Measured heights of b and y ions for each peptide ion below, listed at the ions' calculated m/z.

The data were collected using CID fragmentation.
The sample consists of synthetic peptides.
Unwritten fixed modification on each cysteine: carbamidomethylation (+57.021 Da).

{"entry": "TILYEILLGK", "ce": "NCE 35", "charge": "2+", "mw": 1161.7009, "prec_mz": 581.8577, "m_z": [204.134, 215.139, 317.218, 328.223, 418.250, 430.302, 474.792, 491.286, 531.334, 543.386, 620.329, 672.429, 733.413, 835.492, 846.497, 948.576, 959.581, 1016.603], "y": [9, 27, 14, 10, 2, 6, 16, 10, 8, 9, 3, 16, 6, 35, 10, 100, 6, 4], "annotation": ["y(2)", "b(2)", "y(3)", "b(3)", "y(7)++", "y(4)", "y(8)++", "b(4)", "y(9)++", "y(5)", "b(5)", "y(6)", "b(6)", "y(7)", "b(7)", "y(8)", "b(8)", "b(9)"]}

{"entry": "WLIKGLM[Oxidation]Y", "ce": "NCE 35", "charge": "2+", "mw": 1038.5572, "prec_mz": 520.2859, "m_z": [182.081, 299.689, 300.171, 329.117, 413.255, 429.749, 442.201, 499.222, 541.350, 627.317, 711.455, 740.401, 853.485, 858.491], "y": [20, 2, 27, 10, 11, 100, 2, 7, 2, 14, 9, 61, 4, 32], "annotation": ["y(1)", "b(5)++", "b(2)", "y(2)", "b(3)", "b(7)++", "y(3)", "y(4)", "b(4)", "y(5)", "b(6)", "y(6)", "y(7)", "b(7)"]}

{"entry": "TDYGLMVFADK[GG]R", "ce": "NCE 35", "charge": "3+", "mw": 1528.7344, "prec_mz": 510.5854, "m_z": [209.132, 217.082, 302.164, 375.698, 380.145, 417.257, 425.233, 490.753, 532.284, 547.295, 550.251, 575.805, 603.321, 657.337, 681.291, 714.851, 750.389, 780.360, 849.458, 927.428], "y": [3, 9, 2, 8, 2, 6, 4, 4, 8, 3, 2, 9, 8, 100, 5, 4, 9, 6, 2, 1], "annotation": ["y(2)++", "b(2)", "y(4)++", "y(5)++", "b(3)", "y(2)", "y(6)++", "y(7)++", "y(3)", "y(8)++", "b(5)", "y(9)++", "y(4)", "y(10)++", "b(6)", "y(11)++", "y(5)", "b(7)", "y(6)", "b(8)"]}

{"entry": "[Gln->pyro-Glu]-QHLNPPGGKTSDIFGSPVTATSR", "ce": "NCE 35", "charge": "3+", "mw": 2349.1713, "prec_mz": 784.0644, "m_z": [249.098, 362.182, 363.199, 366.206, 409.722, 434.236, 476.225, 507.262, 511.767, 535.283, 550.778, 568.309, 573.278, 608.291, 625.822, 634.352, 664.833, 669.338, 670.331, 719.862, 727.352, 731.405, 738.367, 766.878, 810.394, 818.437, 840.931, 858.921, 875.458, 889.458, 908.455, 912.469, 937.984, 995.005, 1013.516, 1022.527, 1045.021, 1051.547, 1135.611, 1215.575, 1328.659, 1619.781], "y": [11, 11, 3, 4, 1, 2, 61, 1, 4, 9, 1, 2, 6, 13, 1, 4, 15, 3, 3, 2, 3, 50, 22, 12, 9, 13, 2, 2, 42, 11, 2, 1, 100, 24, 2, 27, 1, 6, 3, 2, 3, 2], "annotation": ["b(2)", "b(3)", "y(3)", "y(7)++", "y(8)++", "y(4)", "b(4)", "b(10)++", "y(10)++", "y(5)", "b(11)++", "y(11)++", "b(5)", "b(12)++", "y(12)++", "y(6)", "b(13)++", "y(13)++", "b(6)", "y(14)++", "b(7)", "y(7)", "b(14)++", "b(15)++", "b(16)++", "y(8)", "y(17)++", "b(17)++", "y(9)", "y(18)++", "b(18)++", "b(9)", "y(19)++", "y(20)++", "b(10)", "y(10)", "b(21)++", "y(21)++", "y(11)", "b(12)", "b(13)", "b(16)"]}

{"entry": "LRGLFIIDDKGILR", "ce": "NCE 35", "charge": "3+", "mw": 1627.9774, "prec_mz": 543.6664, "m_z": [175.119, 229.658, 270.192, 288.203, 293.705, 327.214, 351.219, 401.287, 407.271, 408.732, 440.298, 458.309, 464.784, 521.816, 522.298, 586.404, 587.366, 595.351, 614.856, 671.398, 680.403, 700.450, 701.430, 727.940, 758.454, 813.535, 816.457, 928.561, 929.541, 1042.625, 1043.588], "y": [4, 2, 2, 7, 24, 2, 45, 9, 1, 17, 6, 100, 17, 16, 10, 21, 38, 2, 6, 5, 9, 74, 48, 9, 2, 24, 44, 41, 33, 1, 19], "annotation": ["y(1)", "y(4)++", "b(2)", "y(2)", "y(5)++", "b(3)", "y(6)++", "y(3)", "b(7)++", "y(7)++", "b(4)", "y(4)", "b(8)++", "y(9)++", "b(9)++", "y(5)", "b(5)", "y(10)++", "b(11)++", "b(12)++", "y(12)++", "b(6)", "y(6)", "b(13)++", "y(13)++", "b(7)", "y(7)", "b(8)", "y(8)", "y(9)", "b(9)"]}

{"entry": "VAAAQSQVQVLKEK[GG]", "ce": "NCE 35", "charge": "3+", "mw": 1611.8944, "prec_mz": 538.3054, "m_z": [171.113, 242.150, 261.156, 313.187, 316.192, 365.727, 390.198, 429.756, 441.246, 479.290, 518.293, 528.278, 586.835, 631.377, 650.865, 656.336, 676.880, 686.383, 721.902, 730.446, 755.405, 757.420, 858.504, 883.463, 982.532, 1095.616], "y": [8, 5, 4, 4, 2, 3, 3, 5, 7, 6, 13, 2, 16, 28, 15, 9, 5, 25, 100, 18, 5, 28, 7, 8, 2, 1], "annotation": ["b(2)", "b(3)", "y(1)", "b(4)", "y(4)++", "y(5)++", "y(2)", "y(6)++", "b(5)", "y(7)++", "y(3)", "b(6)", "y(9)++", "y(4)", "y(10)++", "b(7)", "b(13)++", "y(11)++", "y(12)++", "y(5)", "b(8)", "y(13)++", "y(6)", "b(9)", "b(10)", "b(11)"]}

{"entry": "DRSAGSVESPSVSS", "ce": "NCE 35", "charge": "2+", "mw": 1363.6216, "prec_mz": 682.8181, "m_z": [272.135, 292.150, 359.167, 430.204, 476.235, 487.226, 493.731, 537.247, 563.267, 574.258, 586.781, 625.305, 630.297, 673.326, 692.310, 791.378, 802.369, 878.410, 889.401, 935.432, 1006.469, 1073.486, 1093.501, 1172.554], "y": [1, 1, 2, 3, 47, 3, 1, 4, 43, 10, 72, 2, 100, 19, 3, 7, 50, 2, 68, 3, 2, 8, 2, 37], "annotation": ["b(2)", "y(3)", "b(3)", "b(4)", "y(5)", "b(5)", "b(10)++", "b(11)++", "y(6)", "b(6)", "b(12)++", "y(13)++", "b(13)++", "b(7)", "y(7)", "y(8)", "b(8)", "y(9)", "b(9)", "y(10)", "y(11)", "b(11)", "y(12)", "b(12)"]}

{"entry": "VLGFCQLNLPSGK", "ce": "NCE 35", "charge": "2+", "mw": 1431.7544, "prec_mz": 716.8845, "m_z": [213.160, 270.181, 291.166, 364.719, 388.219, 417.250, 501.303, 508.763, 577.280, 582.298, 610.808, 615.346, 667.350, 705.339, 728.430, 818.423, 856.489, 932.466, 1016.519, 1045.550, 1142.603, 1163.588, 1220.609, 1229.635, 1286.656], "y": [2, 4, 6, 2, 100, 4, 20, 10, 3, 7, 26, 27, 19, 5, 15, 10, 17, 9, 38, 54, 2, 4, 35, 2, 1], "annotation": ["b(2)", "b(3)", "y(3)", "y(7)++", "y(4)", "b(4)", "y(5)", "y(9)++", "b(5)", "y(10)++", "y(11)++", "y(6)", "y(12)++", "b(6)", "y(7)", "b(7)", "y(8)", "b(8)", "y(9)", "b(9)", "b(10)", "y(10)", "y(11)", "b(11)", "b(12)"]}

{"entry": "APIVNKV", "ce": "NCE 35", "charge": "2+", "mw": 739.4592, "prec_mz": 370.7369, "m_z": [118.086, 169.097, 246.181, 282.181, 286.692, 312.197, 335.218, 360.224, 381.250, 459.293, 495.293, 572.377, 623.388, 669.429], "y": [2, 15, 1, 9, 15, 6, 100, 11, 4, 29, 2, 42, 9, 3], "annotation": ["y(1)", "b(2)", "y(2)", "b(3)", "y(5)++", "b(6)++", "y(6)++", "y(3)", "b(4)", "y(4)", "b(5)", "y(5)", "b(6)", "y(6)"]}

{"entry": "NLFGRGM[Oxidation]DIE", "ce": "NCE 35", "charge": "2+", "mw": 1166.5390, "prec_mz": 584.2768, "m_z": [228.134, 261.145, 368.668, 375.203, 376.171, 396.695, 397.179, 432.224, 454.208, 470.713, 510.750, 523.207, 527.255, 645.347, 736.329, 792.382, 793.351, 907.409, 940.419, 1020.493], "y": [20, 10, 10, 24, 6, 20, 3, 2, 19, 33, 100, 2, 9, 2, 2, 9, 47, 19, 76, 21], "annotation": ["b(2)", "y(2)", "y(6)++", "b(3)", "y(3)", "b(7)++", "y(7)++", "b(4)", "b(8)++", "y(8)++", "b(9)++", "y(4)", "y(9)++", "b(6)", "y(6)", "b(7)", "y(7)", "b(8)", "y(8)", "b(9)"]}

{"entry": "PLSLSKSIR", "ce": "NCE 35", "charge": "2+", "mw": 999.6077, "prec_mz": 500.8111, "m_z": [175.119, 211.144, 288.203, 295.685, 298.176, 352.227, 357.213, 375.235, 395.743, 411.260, 452.285, 590.362, 626.387, 703.446, 713.419, 790.478, 826.503, 903.562], "y": [5, 19, 4, 3, 13, 2, 1, 16, 57, 4, 32, 43, 6, 21, 2, 100, 4, 9], "annotation": ["y(1)", "b(2)", "y(2)", "y(5)++", "b(3)", "y(6)++", "b(7)++", "y(3)", "y(7)++", "b(4)", "y(8)++", "y(5)", "b(6)", "y(6)", "b(7)", "y(7)", "b(8)", "y(8)"]}

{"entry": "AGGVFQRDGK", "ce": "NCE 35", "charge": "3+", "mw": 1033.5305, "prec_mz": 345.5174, "m_z": [129.066, 186.087, 204.134, 285.156, 302.164, 375.698, 416.209, 425.233, 444.720, 453.743, 482.254], "y": [9, 2, 11, 4, 1, 16, 8, 5, 1, 100, 69], "annotation": ["b(2)", "b(3)", "y(2)", "b(4)", "y(5)++", "y(6)++", "b(8)++", "y(7)++", "b(9)++", "y(8)++", "y(9)++"]}

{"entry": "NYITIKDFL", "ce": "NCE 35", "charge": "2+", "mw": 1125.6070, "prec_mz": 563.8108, "m_z": [278.114, 279.170, 391.198, 394.197, 425.258, 492.245, 498.263, 506.789, 522.292, 605.329, 635.376, 733.424, 736.424, 848.451, 849.508, 995.520], "y": [41, 8, 63, 1, 1, 10, 24, 6, 18, 6, 18, 2, 100, 7, 95, 21], "annotation": ["b(2)", "y(2)", "b(3)", "y(3)", "y(7)++", "b(4)", "b(8)++", "y(8)++", "y(4)", "b(5)", "y(5)", "b(6)", "y(6)", "b(7)", "y(7)", "b(8)"]}

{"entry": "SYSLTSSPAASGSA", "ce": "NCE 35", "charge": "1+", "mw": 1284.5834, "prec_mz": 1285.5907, "m_z": [392.178, 451.219, 560.267, 639.298, 647.299, 726.330, 734.332, 823.383, 835.379, 894.420, 948.463, 965.457, 1035.495, 1052.490, 1109.511, 1196.543, 1198.559], "y": [2, 1, 100, 3, 26, 3, 10, 3, 18, 14, 11, 23, 21, 23, 9, 55, 2], "annotation": ["y(5)", "b(4)", "y(7)", "b(6)", "y(8)", "b(7)", "y(9)", "b(8)", "y(10)", "b(9)", "y(11)", "b(10)", "y(12)", "b(11)", "b(12)", "b(13)", "y(13)"]}